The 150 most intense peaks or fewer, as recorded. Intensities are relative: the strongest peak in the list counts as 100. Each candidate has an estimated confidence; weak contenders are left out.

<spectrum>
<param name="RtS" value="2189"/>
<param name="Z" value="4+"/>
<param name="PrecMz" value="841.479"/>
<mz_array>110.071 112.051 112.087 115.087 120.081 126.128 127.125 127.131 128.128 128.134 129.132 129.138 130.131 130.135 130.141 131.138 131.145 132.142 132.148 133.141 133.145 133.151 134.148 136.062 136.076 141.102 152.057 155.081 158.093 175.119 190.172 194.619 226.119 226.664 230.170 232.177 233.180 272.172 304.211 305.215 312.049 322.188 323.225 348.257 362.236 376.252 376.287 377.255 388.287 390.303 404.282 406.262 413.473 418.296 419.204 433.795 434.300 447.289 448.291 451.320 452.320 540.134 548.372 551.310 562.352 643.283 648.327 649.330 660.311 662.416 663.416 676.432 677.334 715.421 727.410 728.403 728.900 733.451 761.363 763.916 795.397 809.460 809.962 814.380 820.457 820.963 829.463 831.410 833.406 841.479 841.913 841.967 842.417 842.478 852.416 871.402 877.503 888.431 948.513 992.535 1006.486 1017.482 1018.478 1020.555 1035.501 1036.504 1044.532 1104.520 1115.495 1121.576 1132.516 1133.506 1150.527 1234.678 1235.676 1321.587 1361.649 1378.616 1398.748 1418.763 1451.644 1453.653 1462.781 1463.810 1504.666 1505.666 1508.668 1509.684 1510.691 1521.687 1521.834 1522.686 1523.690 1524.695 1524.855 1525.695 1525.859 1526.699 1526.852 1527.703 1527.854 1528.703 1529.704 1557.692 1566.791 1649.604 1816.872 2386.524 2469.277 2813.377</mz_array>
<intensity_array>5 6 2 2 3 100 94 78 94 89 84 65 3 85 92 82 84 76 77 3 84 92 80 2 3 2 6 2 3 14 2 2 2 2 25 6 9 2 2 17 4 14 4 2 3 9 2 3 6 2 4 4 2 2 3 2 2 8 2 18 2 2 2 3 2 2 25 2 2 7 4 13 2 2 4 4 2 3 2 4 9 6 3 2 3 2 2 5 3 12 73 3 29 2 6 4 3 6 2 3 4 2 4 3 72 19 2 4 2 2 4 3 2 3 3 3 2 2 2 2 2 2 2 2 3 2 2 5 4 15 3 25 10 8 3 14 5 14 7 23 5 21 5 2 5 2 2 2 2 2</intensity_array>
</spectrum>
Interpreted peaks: 126.128 (tag reporter), 127.125 (tag reporter), 127.131 (tag reporter), 128.128 (tag reporter), 128.134 (tag reporter), 129.132 (tag reporter), 129.138 (tag reporter), 130.131 (tag reporter), 130.135 (tag reporter), 130.141 (tag reporter), 131.138 (tag reporter), 131.145 (tag reporter), 132.142 (tag reporter), 132.148 (tag reporter), 133.141 (tag reporter), 133.145 (tag reporter), 133.151 (tag reporter), 134.148 (tag reporter), 305.215 (tag ion), 406.262 (b1+), 434.300 (y1-NH3+), 451.320 (y1+), 452.320 (y1+ isotope), 562.352 (y2-NH3+), 676.432 (y3+), 728.403 (b8++), 728.900 (b8++ isotope), 763.916 (b9++), 820.457 (b10++), 820.963 (b10++ isotope), 829.463 (b15+++), 841.479 (prec++++), 877.503 (y5+), 992.535 (y6+), 1121.576 (y7+)
Rank 1: [+304.2071]-TK[+304.2071]TENSGEALAK[+304.2071]VEDSNPQK[+304.2071]
Certainty: probable
Modifications: a TMTpro tag on the N-terminus, a TMTpro tag on K2, a TMTpro tag on K12 and a TMTpro tag on K20 | Calculated mass: 3361.8835 Da | Matched intensity: 67% | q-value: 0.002 | Protein's organism: Homo sapiens | Neutral mass: 3361.887 Da | Order taken from the database: K2-E8, A11-V13, S16-N17, P18-Q19

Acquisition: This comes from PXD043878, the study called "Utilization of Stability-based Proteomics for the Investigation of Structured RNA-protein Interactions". This one is from Homo sapiens. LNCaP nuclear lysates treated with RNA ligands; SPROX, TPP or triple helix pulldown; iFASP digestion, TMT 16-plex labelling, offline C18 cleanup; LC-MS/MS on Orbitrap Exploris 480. Enzymatic digestion was performed using trypsin. MS/MS on Orbitrap Exploris 480, fragmentation by HCD.